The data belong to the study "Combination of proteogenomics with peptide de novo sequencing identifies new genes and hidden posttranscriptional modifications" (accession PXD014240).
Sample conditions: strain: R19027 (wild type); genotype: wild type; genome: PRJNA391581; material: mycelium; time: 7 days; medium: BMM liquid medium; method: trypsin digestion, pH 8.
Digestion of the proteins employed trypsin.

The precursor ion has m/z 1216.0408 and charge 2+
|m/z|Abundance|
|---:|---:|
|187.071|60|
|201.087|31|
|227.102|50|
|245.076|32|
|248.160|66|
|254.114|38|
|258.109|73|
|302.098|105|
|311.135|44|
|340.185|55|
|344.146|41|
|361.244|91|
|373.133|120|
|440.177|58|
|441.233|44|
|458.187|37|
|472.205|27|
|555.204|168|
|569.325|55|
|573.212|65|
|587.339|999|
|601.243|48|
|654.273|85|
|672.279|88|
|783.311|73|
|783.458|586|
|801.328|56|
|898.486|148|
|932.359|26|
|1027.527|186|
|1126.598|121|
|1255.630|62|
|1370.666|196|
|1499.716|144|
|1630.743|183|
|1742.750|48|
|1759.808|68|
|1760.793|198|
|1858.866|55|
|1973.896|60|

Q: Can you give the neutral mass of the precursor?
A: The neutral mass is 2430.067 Da, from (m/z − 1.00728) × 2.

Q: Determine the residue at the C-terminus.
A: It is lysine (K).

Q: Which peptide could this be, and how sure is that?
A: EAAGEDVEMEDEVEDPVPELTK
Confidence in the match: 0.99
Other possibilities: n/a

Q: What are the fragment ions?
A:
| m/z | ion |
|---|---|
| 187.071 | internal-GE |
| 201.087 | b2 |
| 227.102 | internal-PE |
| 245.076 | internal-ED |
| 248.160 | y2 |
| 254.114 | b3-H2O |
| 258.109 | internal-AGE |
| 302.098 | internal-GED |
| 311.135 | b4-H2O |
| 340.185 | internal-PEL |
| 344.146 | internal-EDV |
| 361.244 | y3 |
| 373.133 | internal-AGED |
| 440.177 | b5-H2O |
| 441.233 | internal-PELT |
| 458.187 | b5 |
| 555.204 | b6-H2O |
| 569.325 | y5-H2O |
| 573.212 | b6 |
| 587.339 | y5 |
| 654.273 | b7-H2O |
| 672.279 | b7 |
| 783.311 | b8-H2O |
| 783.458 | y7 |
| 801.328 | b8 |
| 898.486 | y8 |
| 932.359 | b9 |
| 1027.527 | y9 |
| 1126.598 | y10 |
| 1255.630 | y11 |
| 1370.666 | y12 |
| 1499.716 | y13 |
| 1630.743 | y14 |
| 1742.750 | y15-NH3 |
| 1759.808 | y15 |
| 1858.866 | y16 |
| 1973.896 | y17 |

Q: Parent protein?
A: CDC48 protein (SMACR_00109, A0A8S8ZNS3), residues 735 to 756.

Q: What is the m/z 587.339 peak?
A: At m/z 587.339: y5, corresponding to the last 5 residues (PELTK), charge 1+.

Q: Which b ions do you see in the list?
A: b2, b5, b6, b7, b8 and b9.

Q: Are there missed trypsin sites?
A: Missed cleavages: none.